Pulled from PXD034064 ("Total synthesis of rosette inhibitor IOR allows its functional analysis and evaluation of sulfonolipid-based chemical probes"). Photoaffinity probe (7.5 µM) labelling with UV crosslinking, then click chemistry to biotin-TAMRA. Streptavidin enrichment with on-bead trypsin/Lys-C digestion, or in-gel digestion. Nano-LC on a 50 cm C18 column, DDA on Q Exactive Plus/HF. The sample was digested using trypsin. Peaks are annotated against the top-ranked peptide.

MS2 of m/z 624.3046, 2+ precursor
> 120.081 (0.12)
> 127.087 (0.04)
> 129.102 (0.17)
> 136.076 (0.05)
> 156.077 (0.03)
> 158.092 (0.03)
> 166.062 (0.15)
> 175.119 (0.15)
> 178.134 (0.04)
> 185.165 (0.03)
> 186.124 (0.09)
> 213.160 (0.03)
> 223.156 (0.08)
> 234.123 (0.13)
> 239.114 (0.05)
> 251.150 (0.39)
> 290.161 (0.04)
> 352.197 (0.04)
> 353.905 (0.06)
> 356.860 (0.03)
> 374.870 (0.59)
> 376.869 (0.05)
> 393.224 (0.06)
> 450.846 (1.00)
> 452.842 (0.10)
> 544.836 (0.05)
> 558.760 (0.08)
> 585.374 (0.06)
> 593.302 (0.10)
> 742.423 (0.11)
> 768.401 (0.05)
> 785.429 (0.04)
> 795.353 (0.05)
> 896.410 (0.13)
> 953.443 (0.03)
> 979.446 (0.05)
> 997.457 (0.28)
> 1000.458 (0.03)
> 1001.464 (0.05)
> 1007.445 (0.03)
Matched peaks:
  175.119 y1 +R
  393.224 y3 +AF
  593.302 y5 +AE
  896.410 y8 +TSD
  997.457 y9 +T
  251.150 b2 +LH
  352.197 b3 +T
  158.092 y1-NH3
  979.446 y9-H2O
  558.760 y10-H2O²⁺
  223.156 a2
  120.081 Imm-F
Interpretation: LHTTSDAEAFR, 0.99
Elemental formula: C53H82N16O19
Calculated mass: 1246.5942 Da
Precursor error: +0.3 ppm
Taxon: Salpingoeca rosetta
Neutral mass: 1246.595 Da